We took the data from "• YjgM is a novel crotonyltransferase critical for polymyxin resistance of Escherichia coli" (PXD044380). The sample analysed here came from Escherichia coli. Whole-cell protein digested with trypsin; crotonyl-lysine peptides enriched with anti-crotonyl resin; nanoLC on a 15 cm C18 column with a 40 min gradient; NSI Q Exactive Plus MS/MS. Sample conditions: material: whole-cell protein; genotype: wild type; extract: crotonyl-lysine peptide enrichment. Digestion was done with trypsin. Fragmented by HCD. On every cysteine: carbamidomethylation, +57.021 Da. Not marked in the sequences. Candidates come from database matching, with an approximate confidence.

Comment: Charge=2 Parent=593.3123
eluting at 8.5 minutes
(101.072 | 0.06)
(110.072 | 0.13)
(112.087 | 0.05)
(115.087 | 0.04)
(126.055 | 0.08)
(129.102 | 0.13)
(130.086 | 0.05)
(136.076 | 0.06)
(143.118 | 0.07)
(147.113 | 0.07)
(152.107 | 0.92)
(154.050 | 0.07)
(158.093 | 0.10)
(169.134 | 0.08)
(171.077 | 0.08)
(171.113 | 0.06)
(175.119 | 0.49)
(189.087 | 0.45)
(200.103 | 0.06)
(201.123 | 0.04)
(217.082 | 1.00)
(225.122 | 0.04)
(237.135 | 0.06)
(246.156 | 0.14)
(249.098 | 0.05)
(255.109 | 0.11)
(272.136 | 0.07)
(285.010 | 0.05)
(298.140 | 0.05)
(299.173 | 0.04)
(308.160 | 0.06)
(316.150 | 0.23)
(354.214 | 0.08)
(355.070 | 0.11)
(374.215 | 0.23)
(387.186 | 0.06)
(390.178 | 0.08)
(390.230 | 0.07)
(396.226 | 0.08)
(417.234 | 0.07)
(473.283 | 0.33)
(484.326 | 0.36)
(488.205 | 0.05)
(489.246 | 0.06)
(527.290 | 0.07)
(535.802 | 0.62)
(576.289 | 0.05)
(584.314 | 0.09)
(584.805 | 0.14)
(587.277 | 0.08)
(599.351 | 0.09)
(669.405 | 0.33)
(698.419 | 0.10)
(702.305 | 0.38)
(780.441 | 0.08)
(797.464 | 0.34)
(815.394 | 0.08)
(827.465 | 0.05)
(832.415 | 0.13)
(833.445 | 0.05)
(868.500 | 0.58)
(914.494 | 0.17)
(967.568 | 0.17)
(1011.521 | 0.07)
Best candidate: DRSEVDLK[+68.0262]R
Estimated confidence: 0.99
Not ruled out: none
Elemental formula: C49H84N16O18
Calculated monoisotopic mass: 1184.6150 Da
Mass error: -4.1 ppm
Explained intensity: 35%
From protein: UPF0325 protein YaeH (yaeH, P62769)
Protein positions: 90-98
Order not shown by the fragments: none
Ion assignments: 112.087 = immonium R-NH3, 158.093 = y1-NH3, 175.119 = y1, 255.109 = b2-NH3, 272.136 = b2, 298.140 = internal-SEV-H2O, 316.150 = internal-SEV, 354.214 = y2-NH3, 484.326 = y3, 488.205 = b4, 527.290 = y8-NH3(2+), 535.802 = y8(2+), 584.314 = precursor-H2O(2+), 584.805 = precursor-NH3(2+), 587.277 = b5, 599.351 = y4, 698.419 = y5, 702.305 = b6, 815.394 = b7, 827.465 = y6, 914.494 = y7, 1011.521 = b8